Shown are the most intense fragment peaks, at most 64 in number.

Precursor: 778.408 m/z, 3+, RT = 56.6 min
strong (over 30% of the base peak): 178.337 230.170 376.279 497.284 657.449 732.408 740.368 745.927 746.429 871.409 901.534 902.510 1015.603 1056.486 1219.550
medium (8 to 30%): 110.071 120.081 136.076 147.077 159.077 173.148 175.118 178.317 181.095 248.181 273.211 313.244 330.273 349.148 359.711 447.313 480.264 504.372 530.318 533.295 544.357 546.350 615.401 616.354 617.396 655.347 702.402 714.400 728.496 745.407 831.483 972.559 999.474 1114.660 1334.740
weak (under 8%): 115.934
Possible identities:
#1 DATSK(+229.16)VALVYGQMNEPPGAR: almost certain
Elemental formula: C98[13C]4H166N27[15N]O32S
Theoretical neutral mass: 2332.2048 Da
Share of listed intensity explained: 54%
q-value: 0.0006
Source protein: ATP synthase F(1) complex subunit beta, mitochondrial (ATP5F1B, P06576)
Position in protein: 260-279
Species: Homo sapiens
Measured neutral mass: 2332.202 Da
Order taken from the database: D1-K5, N14-E15, P16-A19
Interpreted peaks:
* 136.076 = imm(Y)
* 159.077 = a2
* 175.118 = y1
* 230.170 = tag ion
* 349.148 = internal-YGQ
* 480.264 = y5-NH3
* 497.284 = y5
* 615.401 = internal-SK(+229.16)VA
* 714.400 = b5-H2O
* 732.408 = b5
* 740.368 = y7
* 831.483 = b6
* 871.409 = y8
* 902.510 = b7
* 999.474 = y9
* 1015.603 = b8
* 1056.486 = y10
* 1114.660 = b9
* 1219.550 = y11
* 1334.740 = b11

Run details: The sample was obtained from Homo sapiens. Recorded for this sample: material: cultured cells. Digest: trypsin. Fragmentation: HCD; instrument: Orbitrap Fusion Lumos.